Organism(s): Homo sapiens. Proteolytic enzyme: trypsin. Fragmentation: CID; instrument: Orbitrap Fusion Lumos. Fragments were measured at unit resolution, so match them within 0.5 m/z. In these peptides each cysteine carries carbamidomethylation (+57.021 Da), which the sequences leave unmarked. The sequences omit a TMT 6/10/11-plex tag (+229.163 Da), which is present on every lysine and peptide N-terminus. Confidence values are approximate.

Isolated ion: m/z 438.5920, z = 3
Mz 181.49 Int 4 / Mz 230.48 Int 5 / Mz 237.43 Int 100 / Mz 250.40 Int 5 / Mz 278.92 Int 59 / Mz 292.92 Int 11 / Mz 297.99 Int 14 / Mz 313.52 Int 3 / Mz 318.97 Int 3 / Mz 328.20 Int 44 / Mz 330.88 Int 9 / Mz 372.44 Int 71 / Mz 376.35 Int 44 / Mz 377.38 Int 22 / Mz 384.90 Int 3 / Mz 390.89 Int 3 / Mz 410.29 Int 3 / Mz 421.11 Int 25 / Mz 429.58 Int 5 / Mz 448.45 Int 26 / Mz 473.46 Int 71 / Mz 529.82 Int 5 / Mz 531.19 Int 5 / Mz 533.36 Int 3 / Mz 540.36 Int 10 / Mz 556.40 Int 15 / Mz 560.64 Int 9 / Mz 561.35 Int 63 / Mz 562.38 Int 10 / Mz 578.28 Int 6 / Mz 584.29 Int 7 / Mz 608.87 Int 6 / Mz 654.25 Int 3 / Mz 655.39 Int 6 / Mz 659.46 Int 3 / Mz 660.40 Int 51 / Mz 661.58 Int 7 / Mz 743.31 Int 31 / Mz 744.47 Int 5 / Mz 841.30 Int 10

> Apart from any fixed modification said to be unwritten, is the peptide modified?
Yes, it has phosphorylation on T5.

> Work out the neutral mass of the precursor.
Computed: 1312.754 Da. Method: (m/z − 1.00728) × 3.

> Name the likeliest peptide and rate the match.
1) FALVT(+79.97)PK: near certain

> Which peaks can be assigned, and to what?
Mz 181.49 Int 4 unassigned / Mz 230.48 Int 5 unassigned / Mz 237.43 Int 100 y2²⁺ / Mz 250.40 Int 5 unassigned / Mz 278.92 Int 59 y3-H3PO4²⁺ / Mz 292.92 Int 11 unassigned / Mz 297.99 Int 14 unassigned / Mz 313.52 Int 3 unassigned / Mz 318.97 Int 3 unassigned / Mz 328.20 Int 44 unassigned / Mz 330.88 Int 9 b4²⁺ / Mz 372.44 Int 71 b5-H3PO4²⁺ / Mz 376.35 Int 44 y1 / Mz 377.38 Int 22 unassigned / Mz 384.90 Int 3 y5-H3PO4²⁺ / Mz 390.89 Int 3 unassigned / Mz 410.29 Int 3 unassigned / Mz 421.11 Int 25 b6-H3PO4²⁺ or b5²⁺ / Mz 429.58 Int 5 unassigned / Mz 448.45 Int 26 b2 / Mz 473.46 Int 71 y2 / Mz 529.82 Int 5 unassigned / Mz 531.19 Int 5 unassigned / Mz 533.36 Int 3 a3 / Mz 540.36 Int 10 unassigned / Mz 556.40 Int 15 y3-H3PO4 / Mz 560.64 Int 9 unassigned / Mz 561.35 Int 63 b3 / Mz 562.38 Int 10 b3+i / Mz 578.28 Int 6 unassigned / Mz 584.29 Int 7 unassigned / Mz 608.87 Int 6 unassigned / Mz 654.25 Int 3 y3 / Mz 655.39 Int 6 y4-H3PO4 / Mz 659.46 Int 3 unassigned / Mz 660.40 Int 51 b4 / Mz 661.58 Int 7 b4+i / Mz 743.31 Int 31 unassigned / Mz 744.47 Int 5 unassigned / Mz 841.30 Int 10 b5

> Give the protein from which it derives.
E3 SUMO-protein ligase RanBP2 (RANBP2, P49792), residues 1408 to 1414.

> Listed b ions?
b2, b3, b4 and b5.